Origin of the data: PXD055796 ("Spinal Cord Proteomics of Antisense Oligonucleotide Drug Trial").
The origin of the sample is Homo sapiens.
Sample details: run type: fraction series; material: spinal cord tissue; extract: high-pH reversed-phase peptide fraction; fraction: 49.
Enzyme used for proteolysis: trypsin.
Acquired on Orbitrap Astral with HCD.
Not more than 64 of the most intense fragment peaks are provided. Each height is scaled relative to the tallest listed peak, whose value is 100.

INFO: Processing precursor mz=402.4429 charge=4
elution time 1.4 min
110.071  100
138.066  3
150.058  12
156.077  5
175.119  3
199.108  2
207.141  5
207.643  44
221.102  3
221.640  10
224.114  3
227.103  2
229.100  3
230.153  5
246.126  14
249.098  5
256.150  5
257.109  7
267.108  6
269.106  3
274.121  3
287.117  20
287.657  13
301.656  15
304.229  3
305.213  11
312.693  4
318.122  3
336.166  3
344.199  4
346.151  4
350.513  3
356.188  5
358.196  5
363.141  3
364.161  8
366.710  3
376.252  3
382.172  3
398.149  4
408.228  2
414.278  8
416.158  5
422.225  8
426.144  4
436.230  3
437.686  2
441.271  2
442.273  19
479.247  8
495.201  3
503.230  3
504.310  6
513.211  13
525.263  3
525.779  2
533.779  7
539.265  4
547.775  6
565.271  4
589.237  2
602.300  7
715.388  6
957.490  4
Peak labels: 110.071: immonium H | 150.058: y1 | 199.108: int. PE-CO | 221.640: b1(2+) | 227.103: int. PE | 246.126: int. C[Carbamidomethyl]L-CO | 249.098: int. EH-H2O | 257.109: y4(2+) | 267.108: int. EH | 269.106: y2-H2O | 274.121: int. C[Carbamidomethyl]L | 287.117: y2 | 301.656: b2(2+) | 305.213: tag ion | 346.151: int. HPE-H2O | 358.196: b3(2+) | 364.161: int. HPE | 398.149: y3-H2O | 414.278: a1 | 416.158: y3 | 422.225: b4(2+) | 437.686: y7-H2O(2+) | 442.273: b1 | 479.247: b5(2+) | 495.201: y4-H2O | 503.230: y8(2+) | 513.211: y4 | 539.265: b6-NH3(2+) | 547.775: b6(2+) | 602.300: b2 | 715.388: b3 | 957.490: b5
Best candidate: [TMTpro]-HC[Carbamidomethyl]LQNHPEHM
Probability: 99%
Mass error: -2.5 ppm; Backbone bonds with an ion: 9 of 9; Species: Homo sapiens; Cleavage: one end was not made by the enzyme